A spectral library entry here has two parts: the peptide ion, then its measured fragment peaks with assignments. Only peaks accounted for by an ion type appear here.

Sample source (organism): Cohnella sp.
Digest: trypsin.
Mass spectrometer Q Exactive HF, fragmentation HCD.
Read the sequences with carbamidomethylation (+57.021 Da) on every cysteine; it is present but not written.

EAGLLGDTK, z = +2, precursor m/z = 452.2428
102.056	14	a1
129.103	36	y1-H2O
130.086	17	y1-NH3
143.118	33	int. GL-CO
147.113	28	y1
171.114	13	int. GL
173.092	27	a2
183.077	25	b2-H2O
201.088	9	b2
230.151	8	y2-H2O
242.151	6	int. AGL
248.161	63	y2
258.109	7	b3
353.182	33	b4-H2O
363.187	9	y3
387.189	6	int. LGDT
402.197	5	y4-H2O
420.209	79	y4
533.293	100	y5
703.400	41	y7
Confidence in the match: 0.99